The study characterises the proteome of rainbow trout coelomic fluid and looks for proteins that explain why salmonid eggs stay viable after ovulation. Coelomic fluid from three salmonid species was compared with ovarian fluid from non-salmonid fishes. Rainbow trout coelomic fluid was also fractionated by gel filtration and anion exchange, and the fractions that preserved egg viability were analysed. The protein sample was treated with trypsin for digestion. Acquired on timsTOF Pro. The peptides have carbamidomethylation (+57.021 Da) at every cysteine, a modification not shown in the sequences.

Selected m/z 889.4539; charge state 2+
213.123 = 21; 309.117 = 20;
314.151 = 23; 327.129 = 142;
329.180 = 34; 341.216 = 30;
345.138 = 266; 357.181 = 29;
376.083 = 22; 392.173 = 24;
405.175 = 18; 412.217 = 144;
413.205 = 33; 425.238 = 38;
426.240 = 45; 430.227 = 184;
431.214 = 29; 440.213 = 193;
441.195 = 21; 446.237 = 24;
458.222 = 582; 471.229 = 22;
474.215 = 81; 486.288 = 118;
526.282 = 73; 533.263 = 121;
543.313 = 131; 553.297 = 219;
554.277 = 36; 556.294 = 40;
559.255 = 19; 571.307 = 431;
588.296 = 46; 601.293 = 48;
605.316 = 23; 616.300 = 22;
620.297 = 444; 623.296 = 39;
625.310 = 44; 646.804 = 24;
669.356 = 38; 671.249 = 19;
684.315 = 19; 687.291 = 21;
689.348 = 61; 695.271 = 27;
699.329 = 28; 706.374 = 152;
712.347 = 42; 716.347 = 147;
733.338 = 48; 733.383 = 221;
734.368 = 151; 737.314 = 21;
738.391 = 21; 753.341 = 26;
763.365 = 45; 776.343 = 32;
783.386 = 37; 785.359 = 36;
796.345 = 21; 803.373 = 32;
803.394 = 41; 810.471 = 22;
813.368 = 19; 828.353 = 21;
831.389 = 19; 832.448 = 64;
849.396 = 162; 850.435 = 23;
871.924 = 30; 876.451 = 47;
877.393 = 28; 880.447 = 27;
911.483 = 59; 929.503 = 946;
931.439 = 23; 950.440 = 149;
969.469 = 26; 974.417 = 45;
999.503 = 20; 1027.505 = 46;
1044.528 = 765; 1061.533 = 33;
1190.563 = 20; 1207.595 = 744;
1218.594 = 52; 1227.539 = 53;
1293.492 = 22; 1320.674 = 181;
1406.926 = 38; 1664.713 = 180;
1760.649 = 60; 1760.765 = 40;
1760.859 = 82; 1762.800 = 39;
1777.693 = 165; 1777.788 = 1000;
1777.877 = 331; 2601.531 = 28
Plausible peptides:
- ETNLLYDPVISSNANK | 0.99
Formula: C77H124N20O28; Monoisotopic mass: 1776.8894 Da; Error: +2.2 ppm; Backbone bonds with an ion: 10 of 15; Neutral mass: 1776.893 Da
What each peak is:
mz,ion
327.13,b(3)-H2O
329.18,internal TNL
341.22,internal NLL
345.14,b(3)
425.24,internal DPVI
430.23,a(4)
440.21,b(4)-H2O
441.20,b(4)-NH3
446.24,y(4)
458.22,b(4)
533.26,y(5)
543.31,a(5)
553.30,b(5)-H2O
554.28,b(5)-NH3
571.31,b(5)
620.30,y(6)
706.37,a(6)
716.35,y(7)-NH3
733.38,y(7)
734.37,b(6)
831.39,b(7)-H2O
832.45,y(8)
849.40,b(7)
880.45,parent-H2O++
911.48,y(9)-H2O
929.50,y(9)
1027.51,b(9)-H2O
1044.53,y(10)
1190.56,y(11)-NH3
1207.60,y(11)
1320.67,y(12)